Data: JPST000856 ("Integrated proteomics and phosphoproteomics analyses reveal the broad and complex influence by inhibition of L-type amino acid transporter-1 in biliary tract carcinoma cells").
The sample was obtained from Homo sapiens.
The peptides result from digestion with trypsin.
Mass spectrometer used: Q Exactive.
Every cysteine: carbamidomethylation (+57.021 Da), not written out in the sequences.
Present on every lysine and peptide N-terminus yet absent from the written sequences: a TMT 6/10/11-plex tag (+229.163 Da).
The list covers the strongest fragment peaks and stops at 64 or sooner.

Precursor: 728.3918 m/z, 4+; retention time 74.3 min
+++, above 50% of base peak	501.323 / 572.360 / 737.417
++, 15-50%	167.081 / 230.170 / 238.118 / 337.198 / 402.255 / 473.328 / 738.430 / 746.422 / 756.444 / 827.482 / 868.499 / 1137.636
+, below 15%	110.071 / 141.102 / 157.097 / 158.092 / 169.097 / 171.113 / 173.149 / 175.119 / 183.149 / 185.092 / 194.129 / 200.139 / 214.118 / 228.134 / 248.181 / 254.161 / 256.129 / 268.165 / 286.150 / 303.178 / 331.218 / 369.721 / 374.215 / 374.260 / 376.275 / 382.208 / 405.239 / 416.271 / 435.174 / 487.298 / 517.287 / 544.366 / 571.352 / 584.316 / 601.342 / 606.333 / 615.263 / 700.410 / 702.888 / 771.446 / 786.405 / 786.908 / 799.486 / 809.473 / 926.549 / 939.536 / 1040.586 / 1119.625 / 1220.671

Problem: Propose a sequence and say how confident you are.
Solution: TAVAPSAVNLADPRT[Phospho]PTAPAVNLAGAR [0.98]

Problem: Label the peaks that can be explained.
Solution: 175.12 (y1), 303.18 (y3), 374.22 (y4), 487.30 (y5), 601.34 (y6), 700.41 (y7), 771.45 (y8), 868.50 (y9), 939.54 (y10), 1137.64 (y12), 786.41 (y15^2), 331.22 (b1), 402.26 (b2), 501.32 (b3), 572.36 (b4), 756.44 (b6), 827.48 (b7), 926.55 (b8), 1040.59 (b9), 158.09 (y1-17), 286.15 (y3-17), 584.32 (y6-17), 1119.63 (y12-18), 1220.67 (y13-98), 737.42 (y15-98^2), 738.43 (b6-18), 809.47 (b7-18), 374.26 (a2), 473.33 (a3), 544.37 (a4), 799.49 (a7), 141.10 (internal AP-28), 157.10 (internal PS-28), 167.08 (internal PS-18), 169.10 (internal AP), 171.11 (internal AV), 185.09 (internal PS), 200.14 (internal NL-28), 214.12 (internal VN), 228.13 (internal NL), 238.12 (internal APS-18), 254.16 (internal PR), 256.13 (internal APS), 268.17 (internal VAP), 382.21 (internal PAVN), 435.17 (internal PRT[Phospho]), 230.17 (whole tag), 786.91 (y15^2 M+1)